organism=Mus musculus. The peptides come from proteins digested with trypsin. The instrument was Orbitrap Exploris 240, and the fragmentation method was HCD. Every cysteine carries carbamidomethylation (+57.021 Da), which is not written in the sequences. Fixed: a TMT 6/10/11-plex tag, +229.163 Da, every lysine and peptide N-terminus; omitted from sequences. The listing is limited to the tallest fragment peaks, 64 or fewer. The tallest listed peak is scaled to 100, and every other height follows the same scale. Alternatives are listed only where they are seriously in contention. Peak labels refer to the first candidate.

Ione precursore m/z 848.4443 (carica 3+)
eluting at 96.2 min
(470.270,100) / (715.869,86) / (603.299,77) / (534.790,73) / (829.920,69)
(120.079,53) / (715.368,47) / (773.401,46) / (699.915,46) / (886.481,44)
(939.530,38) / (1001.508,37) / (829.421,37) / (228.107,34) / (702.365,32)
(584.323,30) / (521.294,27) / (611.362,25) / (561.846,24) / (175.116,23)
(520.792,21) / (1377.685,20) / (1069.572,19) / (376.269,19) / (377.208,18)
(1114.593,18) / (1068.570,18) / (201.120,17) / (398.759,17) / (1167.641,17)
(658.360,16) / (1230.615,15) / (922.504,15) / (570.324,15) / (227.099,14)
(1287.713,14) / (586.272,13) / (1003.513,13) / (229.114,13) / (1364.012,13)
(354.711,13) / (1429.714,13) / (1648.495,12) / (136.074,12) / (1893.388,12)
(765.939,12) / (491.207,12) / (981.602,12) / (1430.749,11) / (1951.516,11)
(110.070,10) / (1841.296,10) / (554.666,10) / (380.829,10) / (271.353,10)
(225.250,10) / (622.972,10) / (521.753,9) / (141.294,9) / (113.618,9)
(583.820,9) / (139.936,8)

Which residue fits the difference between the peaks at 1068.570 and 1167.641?
Measured gap 99.071 versus residue mass 99.068: a match to valine (V).

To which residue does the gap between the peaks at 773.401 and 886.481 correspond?
Observed difference: 113.080. Matching residue: leucine or isoleucine (L/I). Residue mass: 113.084.

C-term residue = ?
The residue is arginine (R).

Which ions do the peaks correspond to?
175.116 → y1 +R
377.208 → y3 +TT
603.299 → y5 +PE
702.365 → y6 +V
773.401 → y7 +A
886.481 → y8 +L
1001.508 → y9 +D
1114.593 → y10 +L
939.530 → b6
470.270 → b6^2+
1068.570 → b7 +E
534.790 → b7^2+
1167.641 → b8 +V
584.323 → b8^2+
715.368 → b10^2+ +FD
829.421 → b12^2+ +LD
586.272 → y5-NH3
611.362 → b3-NH3
354.711 → b4-NH3^2+
922.504 → b6-NH3
201.120 → internal-EV-CO
227.099 → internal-EP
229.114 → internal-EV
491.207 → internal-DEVF
120.079 → imm F
829.920 → b12^2+ M+1
1069.572 → b7 M+1

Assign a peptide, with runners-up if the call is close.
LREPVDEVFDLDLAVPETTR
Confidence: high, 99%

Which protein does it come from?
Sterile alpha motif domain-containing protein 14 (Samd14, Q8K070), residues 6 to 25.

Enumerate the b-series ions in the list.
b6, b7, b8, b10 and b12.

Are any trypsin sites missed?
1 missed, following R2.